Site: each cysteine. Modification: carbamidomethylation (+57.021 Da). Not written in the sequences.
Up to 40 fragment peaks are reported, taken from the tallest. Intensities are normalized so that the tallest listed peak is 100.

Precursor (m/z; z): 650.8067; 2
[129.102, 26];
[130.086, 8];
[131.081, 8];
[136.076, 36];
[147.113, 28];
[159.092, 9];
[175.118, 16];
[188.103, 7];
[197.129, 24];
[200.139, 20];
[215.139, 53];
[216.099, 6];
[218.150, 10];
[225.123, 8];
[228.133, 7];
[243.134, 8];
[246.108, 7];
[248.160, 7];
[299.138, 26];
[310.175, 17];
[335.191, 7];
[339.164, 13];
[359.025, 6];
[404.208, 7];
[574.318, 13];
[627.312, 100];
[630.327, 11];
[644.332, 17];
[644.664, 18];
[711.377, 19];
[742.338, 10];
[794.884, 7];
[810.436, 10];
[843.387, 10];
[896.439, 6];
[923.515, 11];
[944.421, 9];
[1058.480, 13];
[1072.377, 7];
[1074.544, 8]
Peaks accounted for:
129.102 y(1)-H2O
130.086 y(1)-NH3
136.076 Imm-Y
147.113 y(1)
188.103 int NT-CO
200.139 int IN-CO
215.139 a(2)
216.099 int NT
225.123 b(2)-H2O
228.133 int IN
243.134 b(2)
310.175 y(2)
339.164 b(3)-H2O
627.312 y(5)
742.338 y(6)
843.387 y(7)
944.421 y(8)
1058.480 y(9)
Peptide call: EINTTDPGYYK 99%
Modified residues: none
Chemical formula: C58H85N13O21
Calculated monoisotopic mass: 1299.5983 Da
Precursor error: +0.4 ppm
Matched intensity: 60%
Bonds covered: 7 of 10
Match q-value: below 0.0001
Protein match: Leucine--tRNA ligase (leuS, A0ABM5M0D6)
Protein's organism: Bacillus atrophaeus

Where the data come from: Derived from Bacillus atrophaeus ATCC 9372. The sample: strain: ATCC 9372; material: spores; extract: SDS-PAGE single band, trypsin digest. The proteins underwent trypsin digestion. Tandem mass spectra were obtained on Q Exactive HF.